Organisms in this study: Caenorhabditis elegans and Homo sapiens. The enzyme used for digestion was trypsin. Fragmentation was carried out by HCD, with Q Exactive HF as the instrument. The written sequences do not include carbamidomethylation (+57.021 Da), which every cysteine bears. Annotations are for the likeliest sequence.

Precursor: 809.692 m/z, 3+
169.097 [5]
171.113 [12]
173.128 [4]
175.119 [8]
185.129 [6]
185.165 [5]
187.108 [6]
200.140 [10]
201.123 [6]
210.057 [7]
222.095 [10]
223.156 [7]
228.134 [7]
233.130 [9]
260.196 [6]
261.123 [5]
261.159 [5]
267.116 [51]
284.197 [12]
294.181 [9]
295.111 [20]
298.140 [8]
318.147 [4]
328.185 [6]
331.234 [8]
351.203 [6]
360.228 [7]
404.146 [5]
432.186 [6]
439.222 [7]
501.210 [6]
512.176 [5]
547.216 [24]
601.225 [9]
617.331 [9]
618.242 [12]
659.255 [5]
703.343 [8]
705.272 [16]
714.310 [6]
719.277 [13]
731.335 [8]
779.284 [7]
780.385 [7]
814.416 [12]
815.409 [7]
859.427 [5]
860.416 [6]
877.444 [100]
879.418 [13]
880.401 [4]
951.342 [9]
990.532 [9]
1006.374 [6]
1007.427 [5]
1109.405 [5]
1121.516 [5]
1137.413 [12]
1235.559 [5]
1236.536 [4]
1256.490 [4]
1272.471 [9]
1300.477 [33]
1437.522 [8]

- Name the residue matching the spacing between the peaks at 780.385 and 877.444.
  The two peaks differ by 97.059; this matches proline (P), residue mass 97.053.

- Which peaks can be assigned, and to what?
  260.196 -> y2 +IK, 331.234 -> y3 +A, 617.331 -> y6 +GND, 780.385 -> y7 +Y, 877.444 -> y8 +P, 439.222 -> y8++, 990.532 -> y9 +I, 295.111 -> b2 +MY, 779.284 -> b6, 951.342 -> b8 +GD, 1137.413 -> b9 +W, 1300.477 -> b10 +Y, 1437.522 -> b11 +H, 719.277 -> b11++, 859.427 -> y8-H2O, 860.416 -> y8-NH3, 267.116 -> a2, 185.129 -> AI internal, 233.130 -> PY-CO internal, 261.123 -> PY internal, 318.147 -> PYG internal, 432.186 -> PYGN internal, 547.216 -> PYGND internal

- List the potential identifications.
  MYMSEHGDWYHIPYGNDAIK, secure